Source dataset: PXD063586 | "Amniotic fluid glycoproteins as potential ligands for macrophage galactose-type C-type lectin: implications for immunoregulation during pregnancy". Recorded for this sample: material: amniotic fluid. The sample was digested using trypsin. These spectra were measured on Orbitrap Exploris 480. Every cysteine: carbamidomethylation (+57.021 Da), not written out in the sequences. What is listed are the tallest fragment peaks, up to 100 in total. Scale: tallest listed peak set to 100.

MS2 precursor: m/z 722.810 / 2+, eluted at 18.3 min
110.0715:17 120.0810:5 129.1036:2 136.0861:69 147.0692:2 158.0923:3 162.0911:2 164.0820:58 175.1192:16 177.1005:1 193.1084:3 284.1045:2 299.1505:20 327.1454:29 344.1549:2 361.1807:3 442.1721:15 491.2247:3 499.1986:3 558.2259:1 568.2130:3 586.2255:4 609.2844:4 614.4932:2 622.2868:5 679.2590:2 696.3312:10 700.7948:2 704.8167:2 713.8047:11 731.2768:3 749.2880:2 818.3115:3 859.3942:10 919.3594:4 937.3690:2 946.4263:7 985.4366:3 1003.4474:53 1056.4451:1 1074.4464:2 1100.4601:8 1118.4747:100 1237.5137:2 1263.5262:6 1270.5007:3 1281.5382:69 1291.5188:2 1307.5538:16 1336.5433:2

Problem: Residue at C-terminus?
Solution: Arginine (R).

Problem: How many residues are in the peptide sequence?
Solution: The peptide has 12 residues.

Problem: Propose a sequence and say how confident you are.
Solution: [Delta:H(2)C(2)]-HYDGSYSTFGER (confidence 85%)

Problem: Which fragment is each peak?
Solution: 110.07 = immonium H | 120.08 = immonium F | 136.09 = a1 | 158.09 = y1-NH3 | 164.08 = b1 | 175.12 = y1 | 299.15 = a2 | 327.15 = b2 | 344.15 = y3-NH3 | 361.18 = y3 | 442.17 = b3 | 491.22 = y4-NH3 | 499.20 = b4 | 568.21 = b5-H2O | 586.23 = b5 | 696.33 = y6 | 713.80 = p-H2O++ | 731.28 = b6-H2O | 749.29 = b6 | 818.31 = b7-H2O | 859.39 = y7 | 919.36 = b8-H2O | 937.37 = b8 | 946.43 = y8 | 985.44 = y9-H2O | 1003.45 = y9 | 1100.46 = y10-H2O | 1118.47 = y10 | 1263.53 = y11-H2O | 1270.50 = b11 | 1281.54 = y11

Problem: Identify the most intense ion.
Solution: Identity of m/z 1118.4747: y10 - the last 10 residues (DGSYSTFGER), charge 1+.

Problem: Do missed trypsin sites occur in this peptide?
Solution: Zero missed sites.